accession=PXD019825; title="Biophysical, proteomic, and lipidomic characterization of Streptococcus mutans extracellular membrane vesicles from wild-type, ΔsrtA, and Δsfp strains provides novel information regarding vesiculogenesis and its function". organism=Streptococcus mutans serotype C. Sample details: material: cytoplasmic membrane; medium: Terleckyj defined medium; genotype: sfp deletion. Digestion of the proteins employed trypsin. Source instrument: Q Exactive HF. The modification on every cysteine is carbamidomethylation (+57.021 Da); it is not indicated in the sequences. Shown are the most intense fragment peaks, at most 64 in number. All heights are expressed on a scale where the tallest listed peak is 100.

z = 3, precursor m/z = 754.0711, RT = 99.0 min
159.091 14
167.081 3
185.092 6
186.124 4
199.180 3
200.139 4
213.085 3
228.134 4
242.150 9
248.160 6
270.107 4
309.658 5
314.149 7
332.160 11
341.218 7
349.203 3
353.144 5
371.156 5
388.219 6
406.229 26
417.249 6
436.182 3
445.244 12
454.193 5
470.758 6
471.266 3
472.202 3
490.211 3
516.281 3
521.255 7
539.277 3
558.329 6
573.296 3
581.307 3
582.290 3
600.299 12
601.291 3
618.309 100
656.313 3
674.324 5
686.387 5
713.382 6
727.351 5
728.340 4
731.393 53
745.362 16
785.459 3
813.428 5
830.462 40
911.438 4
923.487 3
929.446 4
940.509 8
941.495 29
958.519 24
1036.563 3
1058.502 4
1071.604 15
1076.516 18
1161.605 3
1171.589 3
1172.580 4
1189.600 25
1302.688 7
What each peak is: y2 at 248.160; y4 at 406.229; y5 at 521.255; y6 at 618.309; y6^2+ at 309.658; y7 at 731.393; y8 at 830.462; y9 at 958.519; y10 at 1071.604; b2 at 186.124; b6 at 674.324; b7 at 745.362; b9 at 929.446; b10 at 1076.516; b11 at 1189.600; b12 at 1302.688; y4-18 at 388.219; y6-18 at 600.299; y7-18 at 713.382; y8-17 at 813.428; y9-18 at 940.509; y9-17 at 941.495; y9-18^2+ at 470.758; b6-18 at 656.313; b7-18 at 727.351; b7-17 at 728.340; b9-18 at 911.438; b10-18 at 1058.502; b11-18 at 1171.589; b11-17 at 1172.580; a11 at 1161.605; internal-PS-18 at 167.081; internal-PS at 185.092; internal-QV-28 at 200.139; internal-PD at 213.085; internal-QV at 228.134; internal-IQ at 242.150; internal-PDG at 270.107; internal-PSF-18 at 314.149; internal-PSF at 332.160; internal-IQV at 341.218; internal-PDGT at 371.156; internal-PSFL at 445.244; internal-PDGTT at 472.202; internal-PSFLI at 558.329; internal-PSFLIQ at 686.387; imm. W at 159.091
Best match: GKNSTWAPSFLIQVLPDGTTK (prob. 99%)
Modified residues: none
Error: +0.7 ppm
Explained intensity: 91%
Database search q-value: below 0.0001
Measured neutral mass: 2259.191 Da